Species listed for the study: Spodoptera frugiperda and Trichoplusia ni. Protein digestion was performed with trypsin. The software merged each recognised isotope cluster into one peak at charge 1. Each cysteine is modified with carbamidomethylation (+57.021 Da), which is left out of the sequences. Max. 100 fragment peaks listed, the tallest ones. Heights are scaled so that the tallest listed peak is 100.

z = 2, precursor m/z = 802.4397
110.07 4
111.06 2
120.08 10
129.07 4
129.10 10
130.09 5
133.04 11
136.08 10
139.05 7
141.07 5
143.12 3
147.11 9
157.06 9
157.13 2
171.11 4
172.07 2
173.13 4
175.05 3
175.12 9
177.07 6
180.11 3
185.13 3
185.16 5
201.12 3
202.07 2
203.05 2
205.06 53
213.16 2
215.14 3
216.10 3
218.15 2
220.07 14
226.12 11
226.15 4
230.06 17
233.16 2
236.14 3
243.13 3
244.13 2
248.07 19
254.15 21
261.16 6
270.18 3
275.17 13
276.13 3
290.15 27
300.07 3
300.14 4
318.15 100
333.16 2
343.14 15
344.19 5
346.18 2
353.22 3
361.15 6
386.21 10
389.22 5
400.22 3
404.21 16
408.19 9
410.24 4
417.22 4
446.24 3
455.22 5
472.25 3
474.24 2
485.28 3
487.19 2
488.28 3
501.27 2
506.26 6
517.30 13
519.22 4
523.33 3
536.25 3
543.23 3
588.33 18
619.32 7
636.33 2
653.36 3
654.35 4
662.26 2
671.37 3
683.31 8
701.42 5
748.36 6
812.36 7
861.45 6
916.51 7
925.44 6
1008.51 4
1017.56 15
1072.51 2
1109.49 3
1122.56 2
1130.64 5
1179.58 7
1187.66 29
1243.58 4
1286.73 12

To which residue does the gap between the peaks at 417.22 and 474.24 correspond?
For a gap of 57.02, the match is glycine (G), with residue mass 57.02.

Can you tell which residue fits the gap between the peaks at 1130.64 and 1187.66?
Delta = 57.02; match: glycine (G) (residue mass 57.02).

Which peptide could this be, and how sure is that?
* M[+15.9949]GLVGLTNTLAIEGAK, very high

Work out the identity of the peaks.
147.11	y1
218.15	y2
275.17	y3
404.21	y4
517.30	y5
588.33	y6
701.42	y7
916.51	y9
1017.56	y10
1130.64	y11
1187.66	y12
1286.73	y13
205.06	b2
318.15	b3
417.22	b4
474.24	b5
129.10	y1-18
130.09	y1-17
201.12	y2-17
386.21	y4-18
141.07	b2-64
254.15	b3-64
300.14	b3-18
353.22	b4-64
410.24	b5-64
523.33	b6-64
177.07	a2
290.15	a3
389.22	a4
446.24	a5
129.07	int. GA
143.12	int. GL-28
157.13	int. LA-28
171.11	int. GL
185.13	int. LA
185.16	int. LV-28
213.16	int. LV
215.14	int. LT
216.10	int. TN
243.13	int. IE
270.18	int. GLV
400.22	int. NTLA

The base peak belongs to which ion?
mz=318.15; ion=b3; description=the first 3 residues (MGL), charge 1+

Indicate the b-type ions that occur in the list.
b2, b3, b4 and b5.